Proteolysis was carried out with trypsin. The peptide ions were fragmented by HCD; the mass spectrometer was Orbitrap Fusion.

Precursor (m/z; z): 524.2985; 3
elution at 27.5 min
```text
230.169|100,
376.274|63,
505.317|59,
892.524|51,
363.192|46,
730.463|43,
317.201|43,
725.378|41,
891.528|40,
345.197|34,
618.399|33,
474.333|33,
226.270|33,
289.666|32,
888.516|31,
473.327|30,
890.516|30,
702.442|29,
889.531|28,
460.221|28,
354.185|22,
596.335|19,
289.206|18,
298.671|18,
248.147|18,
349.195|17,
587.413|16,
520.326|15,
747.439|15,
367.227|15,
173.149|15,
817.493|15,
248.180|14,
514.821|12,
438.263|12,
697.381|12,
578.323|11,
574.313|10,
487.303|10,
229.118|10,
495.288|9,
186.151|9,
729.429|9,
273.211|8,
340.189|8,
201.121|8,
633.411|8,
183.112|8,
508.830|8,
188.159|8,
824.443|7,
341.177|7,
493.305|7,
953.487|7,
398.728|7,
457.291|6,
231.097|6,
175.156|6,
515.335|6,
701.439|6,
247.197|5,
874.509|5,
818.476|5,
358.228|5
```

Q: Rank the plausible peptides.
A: (tmt)-HAGTEVELEK(tmt), almost certain

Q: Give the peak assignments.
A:
- 230.169: whole tag
- 248.147: b3^2
- 289.666: b4-H2O^2
- 298.671: b4^2
- 354.185: b5-H2O^2
- 363.192: b5^2
- 367.227: b1
- 376.274: y1
- 438.263: b2
- 487.303: y2-H2O
- 495.288: b3
- 505.317: y2
- 578.323: b4-H2O
- 596.335: b4
- 618.399: y3
- 697.381: a5
- 725.378: b5
- 729.429: y4-H2O
- 747.439: y4
- 824.443: b6
- 953.487: b7

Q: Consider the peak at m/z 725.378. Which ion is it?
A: m/z 725.378 is identified as b5, representing the first 5 residues (HAGTE), charge 1+.